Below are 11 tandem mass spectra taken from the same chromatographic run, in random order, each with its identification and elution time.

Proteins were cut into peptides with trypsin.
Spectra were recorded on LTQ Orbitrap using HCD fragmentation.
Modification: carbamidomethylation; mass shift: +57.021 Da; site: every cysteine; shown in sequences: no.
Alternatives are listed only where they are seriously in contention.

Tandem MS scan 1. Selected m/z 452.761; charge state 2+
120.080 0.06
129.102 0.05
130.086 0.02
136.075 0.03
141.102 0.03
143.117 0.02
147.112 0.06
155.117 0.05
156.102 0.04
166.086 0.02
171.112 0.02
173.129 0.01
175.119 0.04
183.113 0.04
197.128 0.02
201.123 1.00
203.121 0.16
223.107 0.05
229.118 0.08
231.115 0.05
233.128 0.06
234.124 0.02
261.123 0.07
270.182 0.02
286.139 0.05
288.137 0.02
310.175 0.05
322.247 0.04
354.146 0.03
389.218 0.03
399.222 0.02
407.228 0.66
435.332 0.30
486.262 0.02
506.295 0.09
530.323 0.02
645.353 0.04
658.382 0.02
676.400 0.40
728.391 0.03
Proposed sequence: DIGLVPYK
ID confidence: 99%
Runners-up: none
Peak annotations: 129.102: y1-H2O | 130.086: y1-NH3 | 136.075: immonium Y | 143.117: int. IG-CO | 147.112: y1 | 171.112: int. IG | 197.128: int. VP | 201.123: a2 | 229.118: b2 | 233.128: int. PY-CO | 261.123: int. PY | 270.182: int. GLV | 286.139: b3 | 310.175: y2 | 389.218: y3-H2O | 399.222: b4 | 407.228: y3 | 506.295: y4 | 676.400: y6
Elution time: 48.7 minutes

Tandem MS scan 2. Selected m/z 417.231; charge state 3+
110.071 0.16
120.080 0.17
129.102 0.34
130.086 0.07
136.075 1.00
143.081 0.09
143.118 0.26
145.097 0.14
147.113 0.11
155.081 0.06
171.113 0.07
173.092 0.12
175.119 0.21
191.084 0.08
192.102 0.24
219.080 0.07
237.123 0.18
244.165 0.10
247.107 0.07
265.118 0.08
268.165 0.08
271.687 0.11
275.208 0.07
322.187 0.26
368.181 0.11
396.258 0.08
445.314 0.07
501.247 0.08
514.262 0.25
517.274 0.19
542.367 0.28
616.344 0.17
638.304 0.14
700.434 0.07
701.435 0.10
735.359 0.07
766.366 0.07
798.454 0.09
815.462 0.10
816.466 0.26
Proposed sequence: YTAVDGTPGLKK
ID confidence: 99%
Runners-up: none
Peak annotations: 129.102: y1-H2O | 130.086: y1-NH3 | 136.075: immonium Y | 147.113: y1 | 237.123: a2 | 247.107: b2-H2O | 265.118: b2 | 268.165: int. PGL | 271.687: y5^2+ | 275.208: y2 | 396.258: int. PGLK | 445.314: y4 | 542.367: y5 | 700.434: y7 | 815.462: y8
Elution time: 15.3 minutes

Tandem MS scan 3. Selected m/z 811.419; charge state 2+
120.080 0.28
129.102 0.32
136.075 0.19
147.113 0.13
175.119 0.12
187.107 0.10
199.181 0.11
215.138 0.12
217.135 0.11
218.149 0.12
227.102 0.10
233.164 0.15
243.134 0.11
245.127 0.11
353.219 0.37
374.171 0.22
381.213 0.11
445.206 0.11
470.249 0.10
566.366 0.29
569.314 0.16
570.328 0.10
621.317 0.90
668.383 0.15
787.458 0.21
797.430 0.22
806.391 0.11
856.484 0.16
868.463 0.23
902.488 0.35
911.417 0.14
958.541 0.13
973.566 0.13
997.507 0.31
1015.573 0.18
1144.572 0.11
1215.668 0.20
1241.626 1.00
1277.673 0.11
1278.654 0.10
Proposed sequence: (pyro)-QLGVPFEAEVVSAHR
ID confidence: 99%
Runners-up: none
Peak annotations: 120.080: immonium F | 175.119: y1 | 187.107: int. VS | 217.135: int. PF-CO | 245.127: int. PF | 353.219: a4 | 374.171: int. PFE | 381.213: b4 | 445.206: int. PFEA | 470.249: y4 | 569.314: y5 | 621.317: y11^2+ | 668.383: y6 | 797.430: y7 | 868.463: y8 | 997.507: y9 | 1144.572: y10 | 1241.626: y11
Elution time: 86.9 minutes

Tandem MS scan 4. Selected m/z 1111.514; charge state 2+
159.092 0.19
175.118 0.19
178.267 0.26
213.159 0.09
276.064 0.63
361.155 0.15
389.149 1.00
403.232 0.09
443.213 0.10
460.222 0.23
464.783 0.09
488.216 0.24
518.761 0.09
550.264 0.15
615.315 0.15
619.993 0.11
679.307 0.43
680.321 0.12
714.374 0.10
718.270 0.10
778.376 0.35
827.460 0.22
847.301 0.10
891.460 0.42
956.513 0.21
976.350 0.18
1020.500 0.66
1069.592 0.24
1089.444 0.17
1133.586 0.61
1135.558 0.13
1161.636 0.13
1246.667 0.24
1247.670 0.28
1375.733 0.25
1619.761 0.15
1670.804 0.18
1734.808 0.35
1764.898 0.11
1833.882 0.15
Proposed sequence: CDLVDDEELLELVEM(ox)EVR
ID confidence: 99%
Runners-up: none
Peak annotations: 175.118: y1 | 213.159: int. LV | 276.064: b2 | 361.155: a3 | 389.149: b3 | 403.232: y3 | 443.213: int. DLVD | 460.222: a4 | 488.216: b4 | 550.264: y4 | 679.307: y5 | 714.374: y6-CH4SO | 718.270: b6 | 778.376: y6 | 827.460: y7-CH4SO | 891.460: y7 | 976.350: b8 | 1020.500: y8 | 1069.592: y9-CH4SO | 1089.444: b9 | 1133.586: y9 | 1246.667: y10 | 1247.670: y10 13C | 1670.804: y14-CH4SO | 1734.808: y14 | 1833.882: y15
Elution time: 127.5 minutes

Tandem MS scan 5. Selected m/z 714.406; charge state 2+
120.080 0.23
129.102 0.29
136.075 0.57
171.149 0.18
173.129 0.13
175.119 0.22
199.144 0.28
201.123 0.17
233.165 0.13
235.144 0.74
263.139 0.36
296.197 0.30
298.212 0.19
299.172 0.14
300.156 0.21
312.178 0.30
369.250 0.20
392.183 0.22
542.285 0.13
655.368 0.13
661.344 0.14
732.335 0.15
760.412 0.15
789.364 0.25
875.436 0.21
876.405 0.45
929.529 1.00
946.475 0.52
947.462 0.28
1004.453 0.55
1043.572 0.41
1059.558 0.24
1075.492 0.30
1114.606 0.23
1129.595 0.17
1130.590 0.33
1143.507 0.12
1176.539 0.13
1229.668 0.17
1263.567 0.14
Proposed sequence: VVVAIADVSHYVR
ID confidence: 99%
Runners-up: none
Peak annotations: 136.075: immonium Y | 171.149: a2 | 175.119: y1 | 199.144: b2 | 298.212: b3 | 300.156: int. IAD | 369.250: b4 | 661.344: y5 | 760.412: y6 | 875.436: y7 | 946.475: y8 | 1059.558: y9 | 1130.590: y10 | 1229.668: y11
Looks chimeric with: YVELFLNSTAGASGGAYEHR (3+), giving 263.139: b2 | 312.178: y2 | 392.183: b3 | 789.364: y7 | 1004.453: y10 | 1075.492: y11 | 1176.539: y12 | 1263.567: y13
Elution time: 60.8 minutes

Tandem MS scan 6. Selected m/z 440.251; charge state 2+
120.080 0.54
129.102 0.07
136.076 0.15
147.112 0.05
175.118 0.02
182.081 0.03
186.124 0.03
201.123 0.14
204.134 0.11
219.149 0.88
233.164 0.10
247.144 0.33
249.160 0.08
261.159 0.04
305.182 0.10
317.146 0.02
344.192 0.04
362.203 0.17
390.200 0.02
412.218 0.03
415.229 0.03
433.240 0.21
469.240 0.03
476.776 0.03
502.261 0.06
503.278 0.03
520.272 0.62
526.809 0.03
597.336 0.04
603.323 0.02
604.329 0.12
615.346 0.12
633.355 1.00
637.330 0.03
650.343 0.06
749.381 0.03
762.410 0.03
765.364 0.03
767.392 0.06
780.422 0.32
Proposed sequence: VFLSAGTGK
ID confidence: 99%
Runners-up: none
Peak annotations: 120.080: immonium F | 129.102: y1-H2O | 147.112: y1 | 186.124: y2-H2O | 201.123: int. LS | 204.134: y2 | 219.149: a2 | 233.164: int. FL-CO | 247.144: b2 | 261.159: int. FL | 305.182: y3 | 317.146: int. SAGT | 344.192: y4-H2O | 362.203: y4 | 415.229: y5-H2O | 433.240: y5 | 502.261: y6-H2O | 520.272: y6 | 615.346: y7-H2O | 633.355: y7 | 762.410: y8-H2O | 780.422: y8
Elution time: 21.7 minutes

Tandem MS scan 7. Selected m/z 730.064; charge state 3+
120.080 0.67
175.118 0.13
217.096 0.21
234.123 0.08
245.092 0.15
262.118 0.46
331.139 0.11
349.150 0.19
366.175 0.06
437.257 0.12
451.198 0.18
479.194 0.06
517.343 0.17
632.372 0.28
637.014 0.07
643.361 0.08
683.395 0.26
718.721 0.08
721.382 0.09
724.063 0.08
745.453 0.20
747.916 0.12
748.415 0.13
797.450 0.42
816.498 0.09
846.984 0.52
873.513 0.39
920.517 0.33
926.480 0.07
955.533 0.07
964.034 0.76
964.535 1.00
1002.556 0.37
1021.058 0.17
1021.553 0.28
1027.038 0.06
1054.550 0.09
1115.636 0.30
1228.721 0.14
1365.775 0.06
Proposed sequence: FNSFVVEHLLEGAIDTLKR
ID confidence: 99%
Runners-up: none
Peak annotations: 120.080: immonium F | 175.118: y1 | 234.123: a2 | 245.092: b2-NH3 | 262.118: b2 | 331.139: b3-H2O | 349.150: b3 | 366.175: int. VEH | 437.257: y8^2+ | 479.194: b4-NH3 | 517.343: y4 | 632.372: y5 | 683.395: y12^2+ | 724.063: prec-H2O^3+ | 745.453: y6 | 747.916: y13^2+ | 748.415: y13^2+ 13C | 797.450: y14^2+ | 816.498: y7 | 846.984: y15^2+ | 873.513: y8 | 920.517: y16^2+ | 964.034: y17^2+ | 964.535: y17^2+ 13C | 1002.556: y9 | 1021.058: y18^2+ | 1021.553: y18^2+ 13C | 1115.636: y10 | 1228.721: y11 | 1365.775: y12
Elution time: 121.9 minutes

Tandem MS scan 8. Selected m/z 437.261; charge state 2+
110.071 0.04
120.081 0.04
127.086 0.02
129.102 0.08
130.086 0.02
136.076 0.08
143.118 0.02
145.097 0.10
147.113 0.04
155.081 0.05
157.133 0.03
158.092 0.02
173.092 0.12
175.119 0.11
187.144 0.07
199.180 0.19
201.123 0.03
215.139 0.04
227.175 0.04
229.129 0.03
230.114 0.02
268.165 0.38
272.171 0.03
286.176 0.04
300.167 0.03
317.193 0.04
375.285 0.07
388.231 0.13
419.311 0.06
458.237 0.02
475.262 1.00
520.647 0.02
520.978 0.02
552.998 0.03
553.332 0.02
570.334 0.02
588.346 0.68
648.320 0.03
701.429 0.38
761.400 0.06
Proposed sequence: ATLISAAAR
ID confidence: 99%
Runners-up: none
Peak annotations: 145.097: a2 | 155.081: b2-H2O | 158.092: y1-NH3 | 173.092: b2 | 175.119: y1 | 187.144: int. TL-CO | 199.180: int. LI-CO | 201.123: int. IS | 215.139: int. TL | 227.175: int. LI | 229.129: y2-NH3 | 230.114: int. SAA | 268.165: b3-H2O | 286.176: b3 | 300.167: y3-NH3 | 317.193: y3 | 388.231: y4 | 458.237: y5-NH3 | 475.262: y5 | 570.334: y6-H2O | 588.346: y6 | 701.429: y7
Elution time: 20.9 minutes

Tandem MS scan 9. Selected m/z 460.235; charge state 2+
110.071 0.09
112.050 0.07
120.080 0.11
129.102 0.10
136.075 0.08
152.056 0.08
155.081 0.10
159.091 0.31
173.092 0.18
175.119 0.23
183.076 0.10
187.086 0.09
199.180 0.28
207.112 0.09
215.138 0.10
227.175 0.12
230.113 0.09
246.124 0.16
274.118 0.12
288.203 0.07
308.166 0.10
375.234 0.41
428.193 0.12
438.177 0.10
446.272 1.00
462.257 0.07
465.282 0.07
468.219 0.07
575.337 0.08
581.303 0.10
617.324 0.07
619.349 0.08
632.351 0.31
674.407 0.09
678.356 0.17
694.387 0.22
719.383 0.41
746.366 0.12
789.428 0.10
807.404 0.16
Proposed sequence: EASWASLR
ID confidence: 99%
Runners-up: none
Peak annotations: 159.091: immonium W | 173.092: a2 | 175.119: y1 | 183.076: b2-H2O | 246.124: int. SW-CO | 274.118: int. SW | 288.203: y2 | 308.166: y5-NH3^2+ | 375.234: y3 | 446.272: y4 | 632.351: y5 | 719.383: y6
Elution time: 37.4 minutes

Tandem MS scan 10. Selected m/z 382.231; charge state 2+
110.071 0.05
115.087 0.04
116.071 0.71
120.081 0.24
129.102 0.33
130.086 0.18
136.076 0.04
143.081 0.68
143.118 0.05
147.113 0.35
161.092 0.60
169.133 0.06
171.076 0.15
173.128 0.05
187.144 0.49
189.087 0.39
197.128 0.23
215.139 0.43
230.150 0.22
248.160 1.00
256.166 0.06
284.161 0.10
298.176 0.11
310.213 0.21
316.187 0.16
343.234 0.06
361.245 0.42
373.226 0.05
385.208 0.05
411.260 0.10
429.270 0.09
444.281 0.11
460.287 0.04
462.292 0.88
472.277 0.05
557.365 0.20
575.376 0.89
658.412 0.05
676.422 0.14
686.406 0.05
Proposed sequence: STLTTLK
ID confidence: 95%
Runners-up: STLTLTK [5%]
The order of two neighbouring residues is in doubt.
Peak annotations (top candidate): 129.102: y1-H2O | 130.086: y1-NH3 | 147.113: y1 | 161.092: a2 | 171.076: b2-H2O | 187.144: int. TL-CO | 189.087: b2 | 197.128: int. TL-H2O | 215.139: int. TL | 284.161: b3-H2O | 298.176: int. TLT-H2O | 316.187: int. TLT | 343.234: y3-H2O | 361.245: y3 | 373.226: prec-H2O^2+ | 385.208: b4-H2O | 429.270: int. LTTL | 444.281: y4-H2O | 462.292: y4 | 557.365: y5-H2O | 575.376: y5 | 658.412: y6-H2O | 676.422: y6
Elution time: 16.6 minutes

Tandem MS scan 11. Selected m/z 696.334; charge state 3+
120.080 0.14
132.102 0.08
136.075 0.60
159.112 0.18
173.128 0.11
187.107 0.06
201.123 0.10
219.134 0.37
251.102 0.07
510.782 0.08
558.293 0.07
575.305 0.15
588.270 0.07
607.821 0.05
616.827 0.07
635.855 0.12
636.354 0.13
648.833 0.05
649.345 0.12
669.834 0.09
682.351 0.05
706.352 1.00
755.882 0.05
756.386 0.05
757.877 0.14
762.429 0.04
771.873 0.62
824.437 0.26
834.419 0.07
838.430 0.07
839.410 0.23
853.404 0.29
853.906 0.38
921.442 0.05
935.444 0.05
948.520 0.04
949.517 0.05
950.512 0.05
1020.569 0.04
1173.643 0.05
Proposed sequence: RLNTTTHPVEFDMYYSL
ID confidence: 99%
Runners-up: none
Peak annotations: 120.080: immonium F | 132.102: y1 | 136.075: immonium Y | 201.123: y2-H2O | 219.134: y2 | 251.102: int. YS | 510.782: b9^2+ | 575.305: b10^2+ | 588.270: int. PVEFD | 648.833: b11^2+ | 706.352: b12^2+ | 771.873: b13^2+ | 824.437: b7 | 853.404: b14^2+ | 853.906: b14^2+ 13C
Elution time: 79.1 minutes